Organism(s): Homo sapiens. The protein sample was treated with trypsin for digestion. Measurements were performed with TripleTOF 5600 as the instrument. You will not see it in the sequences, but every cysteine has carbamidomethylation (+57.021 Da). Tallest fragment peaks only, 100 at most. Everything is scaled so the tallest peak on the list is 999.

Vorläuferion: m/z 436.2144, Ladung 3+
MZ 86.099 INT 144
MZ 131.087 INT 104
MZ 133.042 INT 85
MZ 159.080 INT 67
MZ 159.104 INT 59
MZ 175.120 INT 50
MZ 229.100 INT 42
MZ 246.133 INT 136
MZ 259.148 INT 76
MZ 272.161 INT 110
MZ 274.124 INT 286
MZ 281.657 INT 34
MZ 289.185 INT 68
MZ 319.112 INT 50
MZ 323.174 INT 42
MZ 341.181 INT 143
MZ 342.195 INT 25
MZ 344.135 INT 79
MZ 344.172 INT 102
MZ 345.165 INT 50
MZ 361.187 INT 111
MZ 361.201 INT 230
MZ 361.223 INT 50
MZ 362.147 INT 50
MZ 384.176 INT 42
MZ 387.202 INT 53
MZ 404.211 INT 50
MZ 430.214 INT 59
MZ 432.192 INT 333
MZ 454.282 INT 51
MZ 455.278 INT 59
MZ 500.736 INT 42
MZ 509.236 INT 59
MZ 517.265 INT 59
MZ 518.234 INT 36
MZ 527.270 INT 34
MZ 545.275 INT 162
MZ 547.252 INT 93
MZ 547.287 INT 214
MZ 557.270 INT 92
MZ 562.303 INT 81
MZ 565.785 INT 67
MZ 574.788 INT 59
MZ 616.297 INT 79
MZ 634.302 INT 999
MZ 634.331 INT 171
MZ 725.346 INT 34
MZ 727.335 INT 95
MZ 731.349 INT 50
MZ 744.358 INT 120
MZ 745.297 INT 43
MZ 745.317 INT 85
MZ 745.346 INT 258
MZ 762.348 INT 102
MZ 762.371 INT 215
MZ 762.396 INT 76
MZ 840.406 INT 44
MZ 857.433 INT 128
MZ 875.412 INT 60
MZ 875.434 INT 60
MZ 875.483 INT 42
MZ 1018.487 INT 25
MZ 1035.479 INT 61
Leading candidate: SAICIQSWWR (very strong, 99%)
Modifications: only the fixed ones
Chemical formula: C59H87N17O15S
Monoisotopic mass: 1305.6288 Da
Mass error: -5.7 ppm
Intensity explained: 59%
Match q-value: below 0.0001
Protein match: Unconventional myosin-Ic (MYO1C, O00159)
Protein positions: 760-769
Organism: Homo sapiens
Observed mass: 1305.621 Da
Peak annotations: 86.099 (L/I immonium); 133.042 (C(cam) immonium); 175.120 (y1); 272.161 (b3); 274.124 (int. IC); 344.172 (y2-NH3); 361.201 (y2); 430.214 (precursor-H2O(3+)); 432.192 (b4); 509.236 (y7-H2O(2+)); 527.270 (b5-H2O); 545.275 (b5); 547.287 (y3); 565.785 (y8-H2O(2+)); 574.788 (y8(2+)); 616.297 (y4-H2O); 634.302 (y4); 744.358 (y5-H2O); 745.346 (y5-NH3); 762.371 (y5); 857.433 (y6-H2O); 1035.479 (y7)